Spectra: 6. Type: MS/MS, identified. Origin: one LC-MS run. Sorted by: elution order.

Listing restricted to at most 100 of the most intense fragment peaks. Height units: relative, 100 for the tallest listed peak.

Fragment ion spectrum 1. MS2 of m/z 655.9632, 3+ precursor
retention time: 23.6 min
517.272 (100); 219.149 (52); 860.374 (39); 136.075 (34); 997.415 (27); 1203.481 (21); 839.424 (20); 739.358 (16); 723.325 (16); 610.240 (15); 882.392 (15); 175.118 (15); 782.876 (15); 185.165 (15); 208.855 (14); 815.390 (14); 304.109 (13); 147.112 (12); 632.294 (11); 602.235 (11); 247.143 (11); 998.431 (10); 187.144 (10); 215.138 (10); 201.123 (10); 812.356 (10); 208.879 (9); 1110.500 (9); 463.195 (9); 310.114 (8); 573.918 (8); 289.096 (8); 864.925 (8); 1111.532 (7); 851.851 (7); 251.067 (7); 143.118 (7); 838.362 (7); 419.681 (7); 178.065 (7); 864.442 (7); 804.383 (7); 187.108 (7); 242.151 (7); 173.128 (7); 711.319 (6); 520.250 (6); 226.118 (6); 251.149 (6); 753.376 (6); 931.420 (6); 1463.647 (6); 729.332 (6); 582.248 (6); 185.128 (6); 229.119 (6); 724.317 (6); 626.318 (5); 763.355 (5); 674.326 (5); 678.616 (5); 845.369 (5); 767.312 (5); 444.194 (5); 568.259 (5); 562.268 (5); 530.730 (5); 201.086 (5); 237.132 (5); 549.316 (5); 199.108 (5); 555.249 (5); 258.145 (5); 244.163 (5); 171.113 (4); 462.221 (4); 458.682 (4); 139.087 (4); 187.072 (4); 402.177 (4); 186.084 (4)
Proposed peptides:
1) FVPC(cam)TNHIDSYDPSTGR (prob. 90%)
Formula: C84H124N24O29S; Bonds covered: 7 of 16; Stretches of unproven order: F1-V2, P3-H7, S10-Y11, P13-G16
Peak annotations: 136.075 -> Y immonium; 175.118 -> y1; 201.123 -> int(ID-CO); 219.149 -> a2; 229.119 -> int(ID); 247.143 -> b2; 251.149 -> int(HI); 419.681 -> b7-H2O++; 517.272 -> y5; 573.918 -> y15+++; 610.240 -> int(PC(cam)TNH); 632.294 -> y6; 723.325 -> y13-NH3++; 838.362 -> b7-H2O; 851.851 -> y15-NH3++; 860.374 -> y15++; 882.392 -> y8; 997.415 -> y9; 1110.500 -> y10

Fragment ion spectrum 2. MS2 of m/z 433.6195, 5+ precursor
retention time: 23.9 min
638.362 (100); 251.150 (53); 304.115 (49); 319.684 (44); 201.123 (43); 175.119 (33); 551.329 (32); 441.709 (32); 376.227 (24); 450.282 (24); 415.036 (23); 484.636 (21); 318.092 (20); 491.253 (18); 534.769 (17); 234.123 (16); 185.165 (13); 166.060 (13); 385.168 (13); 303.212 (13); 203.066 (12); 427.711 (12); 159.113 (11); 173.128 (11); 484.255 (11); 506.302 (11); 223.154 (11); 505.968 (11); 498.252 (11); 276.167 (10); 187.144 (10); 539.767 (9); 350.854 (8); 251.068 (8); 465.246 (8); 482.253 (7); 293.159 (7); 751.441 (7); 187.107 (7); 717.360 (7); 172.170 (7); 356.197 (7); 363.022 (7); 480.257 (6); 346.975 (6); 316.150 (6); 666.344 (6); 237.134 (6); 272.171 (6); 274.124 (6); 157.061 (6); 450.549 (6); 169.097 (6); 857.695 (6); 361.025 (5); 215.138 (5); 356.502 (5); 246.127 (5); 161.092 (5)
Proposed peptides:
1) IHVDKEC(cam)LTSDDISTFKR (prob. 99%)
Formula: C92H150N26O32S; Bonds covered: 12 of 17; Stretches of unproven order: I1-H2, V3-D4, K5-C7
Peak annotations: 173.128 -> int(IS-CO); 175.119 -> y1; 187.144 -> int(LT-CO); 201.123 -> int(IS); 203.066 -> int(SD); 215.138 -> int(LT); 223.154 -> a2; 237.134 -> int(HV); 251.150 -> b2; 276.167 -> y4++; 303.212 -> y2; 304.115 -> int(TSD); 316.150 -> int(DIS); 318.092 -> int(SDD); 319.684 -> y5++; 376.227 -> y6++; 441.709 -> b7++; 450.282 -> y3; 465.246 -> b4; 480.257 -> int(HVDK); 482.253 -> y8-H2O++; 491.253 -> y8++; 498.252 -> b8++; 534.769 -> y9++; 539.767 -> b9-H2O++; 551.329 -> y4; 638.362 -> y5; 751.441 -> y6

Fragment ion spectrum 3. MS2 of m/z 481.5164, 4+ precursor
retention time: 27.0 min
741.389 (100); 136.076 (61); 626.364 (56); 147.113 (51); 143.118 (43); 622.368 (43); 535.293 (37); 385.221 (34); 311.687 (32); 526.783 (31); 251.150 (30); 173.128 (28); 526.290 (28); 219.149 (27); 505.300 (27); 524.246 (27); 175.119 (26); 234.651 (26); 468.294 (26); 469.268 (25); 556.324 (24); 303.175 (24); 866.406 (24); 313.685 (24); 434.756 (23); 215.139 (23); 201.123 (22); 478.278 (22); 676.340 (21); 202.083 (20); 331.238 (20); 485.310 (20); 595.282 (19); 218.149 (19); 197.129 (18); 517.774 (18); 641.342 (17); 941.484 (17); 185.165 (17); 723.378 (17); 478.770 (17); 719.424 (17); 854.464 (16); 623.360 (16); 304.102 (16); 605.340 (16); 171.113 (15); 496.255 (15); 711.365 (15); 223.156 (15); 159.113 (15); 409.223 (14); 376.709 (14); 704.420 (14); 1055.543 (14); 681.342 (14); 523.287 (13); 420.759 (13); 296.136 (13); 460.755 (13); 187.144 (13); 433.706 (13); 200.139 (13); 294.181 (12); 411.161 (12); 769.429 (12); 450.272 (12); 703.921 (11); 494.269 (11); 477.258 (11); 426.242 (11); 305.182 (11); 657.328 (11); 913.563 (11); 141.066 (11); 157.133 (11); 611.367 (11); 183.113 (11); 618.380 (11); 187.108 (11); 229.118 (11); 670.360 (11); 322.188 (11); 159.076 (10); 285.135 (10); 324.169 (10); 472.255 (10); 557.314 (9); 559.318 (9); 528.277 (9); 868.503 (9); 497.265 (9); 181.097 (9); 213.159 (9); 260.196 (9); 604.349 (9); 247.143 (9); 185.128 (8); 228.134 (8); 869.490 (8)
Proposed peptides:
1) KGLSVHFVSNIDGTHLAK (prob. 99%)
Formula: C86H139N25O25; Bonds covered: 12 of 17; Stretches of unproven order: K1-V5, G13-T14
Peak annotations: 141.066 -> int(GT-H2O); 143.118 -> int(GL-CO); 147.113 -> y1; 157.133 -> int(LA-CO); 159.076 -> int(GT); 159.113 -> int(SV-CO); 171.113 -> int(GL); 185.128 -> int(LA); 187.108 -> int(SV); 200.139 -> y2-H2O; 201.123 -> y2-NH3; 202.083 -> int(SN); 218.149 -> y2; 219.149 -> int(FV-CO); 223.156 -> int(HL-CO); 228.134 -> int(NI); 229.118 -> int(ID); 234.651 -> y4++; 247.143 -> int(FV); 251.150 -> int(HL); 285.135 -> int(HF); 296.136 -> int(GTH); 303.175 -> b6-NH3++; 311.687 -> b6++; 313.685 -> y6++; 322.188 -> int(HLA); 324.169 -> int(SVH); 331.238 -> y3; 376.709 -> b7-NH3++; 385.221 -> b7++; 409.223 -> int(GTHL); 411.161 -> int(DGTH); 426.242 -> b8-NH3++; 434.756 -> b8++; 468.294 -> y4; 469.268 -> b9-H2O++; 477.258 -> parent-NH3++++; 478.278 -> b9++; 485.310 -> b5; 526.290 -> b10-H2O++; 526.783 -> b10-NH3++; 528.277 -> y10++; 535.293 -> b10++; 604.349 -> b6-H2O; 605.340 -> b6-NH3; 622.368 -> b6; 626.364 -> y6; 711.365 -> y13-NH3++; 723.378 -> y7-H2O; 741.389 -> y7; 769.429 -> b7; 854.464 -> y8; 868.503 -> b8; 1055.543 -> y10

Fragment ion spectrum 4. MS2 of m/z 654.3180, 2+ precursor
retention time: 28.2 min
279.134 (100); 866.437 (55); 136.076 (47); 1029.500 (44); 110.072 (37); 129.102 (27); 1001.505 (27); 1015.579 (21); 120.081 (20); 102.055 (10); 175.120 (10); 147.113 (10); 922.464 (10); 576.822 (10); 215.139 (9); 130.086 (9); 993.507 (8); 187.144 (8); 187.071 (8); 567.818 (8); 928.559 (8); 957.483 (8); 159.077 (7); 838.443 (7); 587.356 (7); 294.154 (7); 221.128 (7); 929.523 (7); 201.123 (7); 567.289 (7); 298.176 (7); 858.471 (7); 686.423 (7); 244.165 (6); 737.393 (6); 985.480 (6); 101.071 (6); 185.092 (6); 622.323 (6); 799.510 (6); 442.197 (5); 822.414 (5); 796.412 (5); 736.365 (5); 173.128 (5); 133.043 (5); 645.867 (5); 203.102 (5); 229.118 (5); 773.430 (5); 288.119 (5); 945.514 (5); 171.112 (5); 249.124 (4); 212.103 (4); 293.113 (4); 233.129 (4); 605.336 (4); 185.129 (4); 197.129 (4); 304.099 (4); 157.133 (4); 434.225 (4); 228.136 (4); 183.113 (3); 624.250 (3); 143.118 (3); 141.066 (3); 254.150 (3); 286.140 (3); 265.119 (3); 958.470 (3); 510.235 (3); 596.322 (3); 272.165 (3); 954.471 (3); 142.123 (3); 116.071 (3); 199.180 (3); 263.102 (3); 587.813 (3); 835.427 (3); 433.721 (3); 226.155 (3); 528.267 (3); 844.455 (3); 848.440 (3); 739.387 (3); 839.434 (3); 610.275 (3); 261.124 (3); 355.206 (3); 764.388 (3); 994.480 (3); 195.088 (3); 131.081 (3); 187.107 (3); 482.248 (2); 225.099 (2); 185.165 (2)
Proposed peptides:
1) TPRPDLGEYPY (prob. 99%)
Formula: C60H86N14O19; Bonds covered: 5 of 10; Stretches of unproven order: T1-R3, P4-D5, L6-G7, P10-Y11
Peak annotations: 102.055 -> E immonium; 136.076 -> Y immonium; 171.112 -> a2; 261.124 -> y2-H2O; 279.134 -> y2; 286.140 -> int(DLG); 355.206 -> b3; 433.721 -> b8++; 442.197 -> y3; 567.289 -> b5; 737.393 -> b7; 838.443 -> a8; 866.437 -> b8; 1001.505 -> a9; 1029.500 -> b9

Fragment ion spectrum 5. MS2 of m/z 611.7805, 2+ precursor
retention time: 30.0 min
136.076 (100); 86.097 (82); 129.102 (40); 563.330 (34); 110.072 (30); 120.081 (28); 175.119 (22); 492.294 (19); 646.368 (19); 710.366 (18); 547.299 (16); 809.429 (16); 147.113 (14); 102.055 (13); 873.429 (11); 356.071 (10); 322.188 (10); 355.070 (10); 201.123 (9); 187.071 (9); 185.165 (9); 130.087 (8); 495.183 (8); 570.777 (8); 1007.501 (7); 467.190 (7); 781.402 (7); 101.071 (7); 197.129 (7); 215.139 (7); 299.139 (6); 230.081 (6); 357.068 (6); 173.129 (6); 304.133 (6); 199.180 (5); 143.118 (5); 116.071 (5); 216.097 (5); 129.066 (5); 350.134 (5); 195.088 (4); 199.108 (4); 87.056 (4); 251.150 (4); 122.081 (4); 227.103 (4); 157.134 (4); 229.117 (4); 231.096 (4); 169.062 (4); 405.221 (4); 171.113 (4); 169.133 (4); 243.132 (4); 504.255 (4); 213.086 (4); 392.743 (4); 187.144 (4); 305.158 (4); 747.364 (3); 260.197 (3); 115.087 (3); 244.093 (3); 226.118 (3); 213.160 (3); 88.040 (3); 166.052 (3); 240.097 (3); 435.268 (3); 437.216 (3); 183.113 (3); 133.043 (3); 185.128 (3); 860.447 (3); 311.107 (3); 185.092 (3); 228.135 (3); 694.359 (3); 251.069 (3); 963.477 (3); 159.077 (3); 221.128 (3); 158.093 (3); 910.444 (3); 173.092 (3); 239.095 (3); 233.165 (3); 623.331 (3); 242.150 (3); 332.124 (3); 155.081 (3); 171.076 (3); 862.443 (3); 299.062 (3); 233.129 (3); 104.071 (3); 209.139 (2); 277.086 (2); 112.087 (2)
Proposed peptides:
1) EGYYM(ox)AGIFR (prob. 99%)
Formula: C56H79N13O16S; Bonds covered: 8 of 9; Stretches of unproven order: E1-G2
Peak annotations: 86.097 -> L/I immonium; 101.071 -> int(AG-CO); 102.055 -> a1; 112.087 -> R-NH3 immonium; 120.081 -> F immonium; 129.066 -> int(AG); 136.076 -> Y immonium; 143.118 -> int(GI-CO); 158.093 -> y1-NH3; 159.077 -> a2; 169.062 -> b2-H2O; 171.113 -> int(GI); 175.119 -> y1; 187.071 -> b2; 242.150 -> int(AGI); 305.158 -> y2-NH3; 311.107 -> int(YM(ox)); 322.188 -> y2; 332.124 -> b3-H2O; 350.134 -> b3; 405.221 -> y7-CH4SO++; 435.268 -> y3; 437.216 -> y7++; 492.294 -> y4; 495.183 -> b4-H2O; 563.330 -> y5; 646.368 -> y6-CH4SO; 710.366 -> y6; 809.429 -> y7-CH4SO; 873.429 -> y7

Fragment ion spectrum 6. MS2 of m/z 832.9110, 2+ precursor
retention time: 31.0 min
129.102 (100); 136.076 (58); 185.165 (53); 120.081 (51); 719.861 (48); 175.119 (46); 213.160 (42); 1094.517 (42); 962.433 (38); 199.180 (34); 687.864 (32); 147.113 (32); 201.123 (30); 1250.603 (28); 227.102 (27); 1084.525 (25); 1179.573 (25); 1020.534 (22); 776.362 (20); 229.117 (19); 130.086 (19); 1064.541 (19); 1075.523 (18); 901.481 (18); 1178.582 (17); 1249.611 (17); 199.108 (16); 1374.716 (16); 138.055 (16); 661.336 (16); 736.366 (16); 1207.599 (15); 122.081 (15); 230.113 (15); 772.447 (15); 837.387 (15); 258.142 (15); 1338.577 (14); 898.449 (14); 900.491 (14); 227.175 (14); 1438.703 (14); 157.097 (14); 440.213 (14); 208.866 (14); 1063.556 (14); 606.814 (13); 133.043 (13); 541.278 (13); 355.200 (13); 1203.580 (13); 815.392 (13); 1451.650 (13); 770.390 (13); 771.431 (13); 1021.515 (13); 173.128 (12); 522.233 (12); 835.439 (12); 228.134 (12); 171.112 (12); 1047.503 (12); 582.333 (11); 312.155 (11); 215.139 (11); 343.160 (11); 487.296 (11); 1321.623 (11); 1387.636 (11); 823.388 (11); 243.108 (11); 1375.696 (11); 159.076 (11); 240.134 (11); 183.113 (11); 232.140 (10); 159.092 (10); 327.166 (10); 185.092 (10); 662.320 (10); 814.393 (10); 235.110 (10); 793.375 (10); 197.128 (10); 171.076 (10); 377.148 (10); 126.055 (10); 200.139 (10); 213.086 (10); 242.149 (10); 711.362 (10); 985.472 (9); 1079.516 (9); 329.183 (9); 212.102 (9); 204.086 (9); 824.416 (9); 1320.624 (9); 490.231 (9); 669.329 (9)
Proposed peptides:
1) DLTQIGDSVTINC(cam)TK (prob. 90%)
Formula: C68H117N19O27S; Bonds covered: 7 of 14; Stretches of unproven order: D1-L2, T3-Q4, G6-S8, T10-I11, N12-T14
Peak annotations: 129.102 -> y1-H2O; 130.086 -> y1-NH3; 133.043 -> C(cam) immonium; 147.113 -> y1; 201.123 -> a2; 229.117 -> b2; 312.155 -> b3-H2O; 440.213 -> b4-H2O; 522.233 -> y4; 736.366 -> y6; 835.439 -> y7; 1094.517 -> y10; 1207.599 -> y11

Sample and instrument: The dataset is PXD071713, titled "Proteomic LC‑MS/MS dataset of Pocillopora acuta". Source organism: Pocillopora acuta. Sample details: material: whole larvae (pool of 10); time: stage 4 settler. The digestion used trypsin. Acquisition details: instrument Q Exactive HF, fragmentation HCD.